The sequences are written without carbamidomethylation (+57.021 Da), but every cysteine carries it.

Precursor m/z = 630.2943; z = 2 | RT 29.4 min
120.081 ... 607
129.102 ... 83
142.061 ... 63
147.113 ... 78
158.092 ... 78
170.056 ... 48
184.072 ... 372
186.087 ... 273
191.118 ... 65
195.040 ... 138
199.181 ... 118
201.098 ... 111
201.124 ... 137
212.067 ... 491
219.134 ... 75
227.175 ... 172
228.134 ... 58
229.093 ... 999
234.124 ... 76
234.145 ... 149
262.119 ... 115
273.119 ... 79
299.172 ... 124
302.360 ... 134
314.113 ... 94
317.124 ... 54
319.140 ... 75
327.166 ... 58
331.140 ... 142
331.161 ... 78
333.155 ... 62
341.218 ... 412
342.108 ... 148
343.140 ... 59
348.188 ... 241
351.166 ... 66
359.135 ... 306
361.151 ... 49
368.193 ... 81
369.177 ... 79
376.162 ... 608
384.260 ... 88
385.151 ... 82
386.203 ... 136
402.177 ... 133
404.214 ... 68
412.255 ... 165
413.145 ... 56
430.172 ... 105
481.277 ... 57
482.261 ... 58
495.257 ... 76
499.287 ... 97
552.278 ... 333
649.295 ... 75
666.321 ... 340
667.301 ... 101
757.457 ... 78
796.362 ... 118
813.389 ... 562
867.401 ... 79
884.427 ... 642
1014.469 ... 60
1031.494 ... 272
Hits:
1) NNFAFNGFNSK (confidence 0.99)
Modifications: none; Formula: C57H78N16O17; Backbone bonds with an ion: 9 of 10; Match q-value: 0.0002; Precursor neutral mass: 1258.574 Da; Specificity: one end was not made by the enzyme; Order not fixed by the main ion series: none
Matched peaks:
ion	m/z
imm F	120.081
y1-H2O	129.102
y1	147.113
a2	201.098
b2-NH3	212.067
b2	229.093
int. NF-CO	234.124
y2	234.145
int. NF	262.119
int. FNG	319.140
y3-NH3	331.161
int. NFA	333.155
y3	348.188
b3-NH3	359.135
b3	376.162
b4-NH3	430.172
y4	495.257
y5	552.278
y6-NH3	649.295
y6	666.321
y7-NH3	796.362
y7	813.389
y8-NH3	867.401
y8	884.427
y9-NH3	1014.469
y9	1031.494

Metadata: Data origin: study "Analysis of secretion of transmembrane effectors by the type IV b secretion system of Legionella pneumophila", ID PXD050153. Material from Legionella pneumophila was analysed. The proteins underwent trypsin digestion. Spectra were acquired by HCD fragmentation; the instrument was Q Exactive.